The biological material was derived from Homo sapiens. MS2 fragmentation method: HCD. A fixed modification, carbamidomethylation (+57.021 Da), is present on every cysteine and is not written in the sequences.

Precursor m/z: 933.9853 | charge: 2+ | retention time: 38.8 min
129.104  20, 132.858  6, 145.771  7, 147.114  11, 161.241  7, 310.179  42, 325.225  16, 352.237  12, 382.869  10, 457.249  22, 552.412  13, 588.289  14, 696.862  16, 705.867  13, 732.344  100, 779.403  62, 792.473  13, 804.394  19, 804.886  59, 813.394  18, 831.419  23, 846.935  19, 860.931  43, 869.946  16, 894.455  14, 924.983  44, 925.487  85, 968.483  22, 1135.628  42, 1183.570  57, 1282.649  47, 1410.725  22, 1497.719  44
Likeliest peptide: KIQSQVSQHVGSMFYK
Chance of being right: 99%
Competing matches: none
Chemical formula: C83H131N23O24S
Theoretical neutral mass: 1865.9458 Da
Share of listed intensity explained: 89%
Protein match: Sterile alpha motif domain-containing protein 7 (SAMD7, Q7Z3H4)
Position in protein: 380-395
Neutral mass: 1865.956 Da
Stretches of unproven order: S4-Q5, S7-Q8, G11-S12
Fragment annotation:
mz,ion
129.104,y1-H2O
147.114,y1
310.179,y2
352.237,b3-H2O
457.249,y3
588.289,y4
696.862,b13-H2O(2+)
705.867,b13(2+)
732.344,y6
779.403,b14(2+)
804.394,y14-H2O(2+)
804.886,y14-NH3(2+)
813.394,y14(2+)
831.419,y7
860.931,b15(2+)
869.946,y15(2+)
924.983,precursor-H2O(2+)
925.487,precursor-NH3(2+)
968.483,y8
1135.628,b10
1183.570,y10
1282.649,y11
1410.725,b13
1497.719,y13